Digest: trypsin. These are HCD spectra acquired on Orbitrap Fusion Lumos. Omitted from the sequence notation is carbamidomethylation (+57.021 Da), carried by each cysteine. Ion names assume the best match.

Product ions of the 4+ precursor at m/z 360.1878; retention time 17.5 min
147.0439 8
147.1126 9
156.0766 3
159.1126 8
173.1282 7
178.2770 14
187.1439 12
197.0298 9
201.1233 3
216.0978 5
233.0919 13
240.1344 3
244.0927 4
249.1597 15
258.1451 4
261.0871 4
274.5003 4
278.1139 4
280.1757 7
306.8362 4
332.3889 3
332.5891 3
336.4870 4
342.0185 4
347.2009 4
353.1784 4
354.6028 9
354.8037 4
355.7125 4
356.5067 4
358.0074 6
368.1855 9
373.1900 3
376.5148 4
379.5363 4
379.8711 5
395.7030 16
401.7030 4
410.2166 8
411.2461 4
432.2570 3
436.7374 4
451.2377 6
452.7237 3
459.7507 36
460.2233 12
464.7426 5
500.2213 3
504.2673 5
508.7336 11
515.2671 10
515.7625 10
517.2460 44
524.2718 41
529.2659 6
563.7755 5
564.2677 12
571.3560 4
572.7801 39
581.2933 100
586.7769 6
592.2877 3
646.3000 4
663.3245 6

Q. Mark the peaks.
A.
m/z 147.11: y1
m/z 216.10: NE-CO internal
m/z 244.09: NE internal
m/z 249.16: a2
m/z 258.15: y2-H2O
m/z 278.11: YN internal
m/z 306.84: y7(3+)
m/z 373.19: b3-H2O
m/z 401.70: y6-NH3(2+)
m/z 410.22: y6(2+)
m/z 432.26: y3
m/z 451.24: y7-NH3(2+)
m/z 459.75: y7(2+)
m/z 515.27: y8-H2O(2+)
m/z 515.76: y8-NH3(2+)
m/z 524.27: y8(2+)
m/z 581.29: y9(2+)
m/z 592.29: y4
m/z 646.30: y5-NH3
m/z 663.32: y5

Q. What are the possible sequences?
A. LYNEVRACREK
Match confidence: 0.99
Other candidates: n/a

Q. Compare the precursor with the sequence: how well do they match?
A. The calculated m/z equals 360.1871; accordingly, the error equals +1.8 ppm.